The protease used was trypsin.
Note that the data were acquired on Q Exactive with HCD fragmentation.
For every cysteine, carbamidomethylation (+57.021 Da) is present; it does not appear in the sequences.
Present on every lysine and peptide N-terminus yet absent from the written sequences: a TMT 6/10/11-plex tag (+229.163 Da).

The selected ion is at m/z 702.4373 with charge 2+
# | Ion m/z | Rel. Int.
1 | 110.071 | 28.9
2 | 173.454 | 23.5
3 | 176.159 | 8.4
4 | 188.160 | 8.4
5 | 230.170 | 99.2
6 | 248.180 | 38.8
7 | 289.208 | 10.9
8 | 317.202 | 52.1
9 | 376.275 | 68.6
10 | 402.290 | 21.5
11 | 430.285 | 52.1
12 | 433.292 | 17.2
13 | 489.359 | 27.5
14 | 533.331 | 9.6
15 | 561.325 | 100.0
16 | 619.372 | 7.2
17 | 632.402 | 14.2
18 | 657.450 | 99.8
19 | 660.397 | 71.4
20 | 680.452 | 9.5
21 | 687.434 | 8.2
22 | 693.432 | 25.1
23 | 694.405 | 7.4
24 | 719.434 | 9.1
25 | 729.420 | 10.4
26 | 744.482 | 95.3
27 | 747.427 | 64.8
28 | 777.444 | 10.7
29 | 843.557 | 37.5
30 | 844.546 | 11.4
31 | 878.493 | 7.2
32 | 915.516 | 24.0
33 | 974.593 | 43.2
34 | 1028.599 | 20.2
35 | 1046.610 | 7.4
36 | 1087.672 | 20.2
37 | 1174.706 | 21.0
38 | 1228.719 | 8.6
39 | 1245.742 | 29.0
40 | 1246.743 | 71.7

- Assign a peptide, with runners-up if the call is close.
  {"SIMVSPALK": "99%"}

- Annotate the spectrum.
  y1 at 376.275 | y2 at 489.359 | y4 at 657.450 | y5 at 744.482 | y7 at 974.593 | y8 at 1087.672 | b1 at 317.202 | b2 at 430.285 | b3 at 561.325 | b4 at 660.397 | b5 at 747.427 | b7 at 915.516 | b8 at 1028.599 | b5-H2O at 729.420 | a1 at 289.208 | a2 at 402.290 | a3 at 533.331 | a4 at 632.402 | a5 at 719.434 | p-H2O++ at 693.432 | tag ion at 230.170

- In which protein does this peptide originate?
  Maltase (AT9943_LOCUS18913, A0A7G2FDZ4), residues 1112 to 1120; number of other genes with the same peptide: 1.

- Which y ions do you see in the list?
  y1, y2, y4, y5, y7 and y8.

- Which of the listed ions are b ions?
  b1, b2, b3, b4, b5, b7 and b8.